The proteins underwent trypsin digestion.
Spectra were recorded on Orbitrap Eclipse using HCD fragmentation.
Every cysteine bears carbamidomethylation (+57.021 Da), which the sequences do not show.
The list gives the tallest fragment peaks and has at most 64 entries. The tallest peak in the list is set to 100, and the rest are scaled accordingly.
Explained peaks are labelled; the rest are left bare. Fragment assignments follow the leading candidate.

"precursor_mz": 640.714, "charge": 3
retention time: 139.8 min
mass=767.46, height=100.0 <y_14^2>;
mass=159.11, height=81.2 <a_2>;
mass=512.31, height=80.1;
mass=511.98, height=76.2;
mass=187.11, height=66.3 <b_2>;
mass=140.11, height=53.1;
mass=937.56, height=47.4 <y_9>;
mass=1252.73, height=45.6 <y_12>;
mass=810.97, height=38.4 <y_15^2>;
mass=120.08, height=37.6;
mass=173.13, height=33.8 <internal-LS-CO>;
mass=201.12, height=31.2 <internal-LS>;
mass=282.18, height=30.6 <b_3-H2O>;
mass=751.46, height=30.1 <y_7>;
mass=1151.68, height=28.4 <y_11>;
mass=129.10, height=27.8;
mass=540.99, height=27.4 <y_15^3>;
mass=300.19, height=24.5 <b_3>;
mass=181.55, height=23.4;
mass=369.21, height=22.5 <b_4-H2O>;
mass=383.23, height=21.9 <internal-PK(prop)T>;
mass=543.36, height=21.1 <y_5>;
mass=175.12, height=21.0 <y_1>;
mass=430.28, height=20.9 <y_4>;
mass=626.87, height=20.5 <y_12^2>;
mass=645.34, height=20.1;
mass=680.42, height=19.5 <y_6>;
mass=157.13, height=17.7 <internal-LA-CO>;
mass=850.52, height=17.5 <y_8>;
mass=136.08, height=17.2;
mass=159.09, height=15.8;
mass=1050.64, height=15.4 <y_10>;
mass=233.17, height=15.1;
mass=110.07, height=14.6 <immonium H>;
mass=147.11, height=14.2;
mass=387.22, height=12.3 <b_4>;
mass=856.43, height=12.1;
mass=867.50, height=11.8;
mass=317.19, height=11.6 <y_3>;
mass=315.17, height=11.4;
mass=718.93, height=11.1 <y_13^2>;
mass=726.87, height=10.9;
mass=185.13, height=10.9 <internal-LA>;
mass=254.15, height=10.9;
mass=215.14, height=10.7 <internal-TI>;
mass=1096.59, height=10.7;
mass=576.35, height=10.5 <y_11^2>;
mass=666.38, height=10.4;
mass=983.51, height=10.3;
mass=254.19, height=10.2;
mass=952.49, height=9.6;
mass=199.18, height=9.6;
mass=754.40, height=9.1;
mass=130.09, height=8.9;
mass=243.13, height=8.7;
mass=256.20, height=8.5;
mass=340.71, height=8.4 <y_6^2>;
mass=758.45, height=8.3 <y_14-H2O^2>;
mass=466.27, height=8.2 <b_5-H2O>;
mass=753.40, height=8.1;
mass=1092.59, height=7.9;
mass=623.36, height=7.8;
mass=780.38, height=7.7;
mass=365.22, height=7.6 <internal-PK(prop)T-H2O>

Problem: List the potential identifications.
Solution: SVLSPK(prop)TTISVAHLLAAR
Estimated confidence: 90%
Next best: none in contention